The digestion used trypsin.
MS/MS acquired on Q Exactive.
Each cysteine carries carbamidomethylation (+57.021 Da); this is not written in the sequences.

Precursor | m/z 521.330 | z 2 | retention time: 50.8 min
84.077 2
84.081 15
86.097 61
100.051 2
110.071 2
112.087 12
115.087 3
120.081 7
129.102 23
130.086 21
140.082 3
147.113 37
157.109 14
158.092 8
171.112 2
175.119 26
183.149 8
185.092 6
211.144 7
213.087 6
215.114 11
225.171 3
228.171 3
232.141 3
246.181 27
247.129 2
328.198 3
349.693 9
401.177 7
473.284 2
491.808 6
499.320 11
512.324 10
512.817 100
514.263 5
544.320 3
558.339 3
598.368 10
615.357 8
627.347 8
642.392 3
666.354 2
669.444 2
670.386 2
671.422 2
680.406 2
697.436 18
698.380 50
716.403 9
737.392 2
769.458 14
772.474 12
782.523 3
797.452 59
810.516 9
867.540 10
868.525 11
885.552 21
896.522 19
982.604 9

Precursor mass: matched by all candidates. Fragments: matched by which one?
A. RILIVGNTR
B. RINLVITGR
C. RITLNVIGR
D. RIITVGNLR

The answer is C. Match counts for b and y ions: 4 for A, 6 for B, 10 for C and 5 for D.

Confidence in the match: 99%
Interpreted peaks: 86.097 (imm L/I) | 112.087 (imm R-NH3) | 157.109 (y1-H2O) | 158.092 (y1-NH3) | 171.112 (int IG) | 175.119 (y1) | 215.114 (y2-NH3) | 232.141 (y2) | 328.198 (y3-NH3) | 512.324 (precursor-H2O²⁺) | 512.817 (precursor-NH3²⁺) | 558.339 (y5) | 598.368 (b5) | 669.444 (a6) | 671.422 (y6) | 680.406 (b6-NH3) | 697.436 (b6) | 772.474 (y7) | 782.523 (a7) | 810.516 (b7) | 867.540 (b8) | 868.525 (y8-NH3) | 885.552 (y8)
Further peaks fit a co-eluting peptide: REDILAVVK, 2+, precursor 521.82. Ions: 147.113 (y1) | 246.181 (y2) | 401.177 (b3) | 514.263 (b4) | 627.347 (b5) | 698.380 (b6) | 797.452 (b7) | 896.522 (b8)